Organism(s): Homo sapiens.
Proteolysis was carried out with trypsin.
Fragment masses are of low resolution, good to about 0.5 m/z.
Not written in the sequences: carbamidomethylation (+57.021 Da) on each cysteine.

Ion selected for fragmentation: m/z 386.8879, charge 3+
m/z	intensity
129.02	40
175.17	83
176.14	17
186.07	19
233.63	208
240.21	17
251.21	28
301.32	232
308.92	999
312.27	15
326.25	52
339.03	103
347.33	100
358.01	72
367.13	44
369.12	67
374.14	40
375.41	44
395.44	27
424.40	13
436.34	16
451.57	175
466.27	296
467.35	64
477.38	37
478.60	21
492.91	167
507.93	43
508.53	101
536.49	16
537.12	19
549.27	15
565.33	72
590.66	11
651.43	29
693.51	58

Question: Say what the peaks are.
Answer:
m/z 466.27: y4
m/z 301.32: y8^3
m/z 233.63: y4^2
m/z 451.57: y8^2
m/z 492.91: b10^2
m/z 339.03: y9^3 or b7-NH3^2
m/z 347.33: b7^2
m/z 175.17: y1
m/z 565.33: b6
m/z 369.12: y3
m/z 467.35: y4 iso1
m/z 693.51: b7
m/z 326.25: y6^2
m/z 507.93: y9^2
m/z 651.43: y6
m/z 395.44: b4

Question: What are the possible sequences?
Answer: SGLHLGKPGHR
Confidence: confident, 99%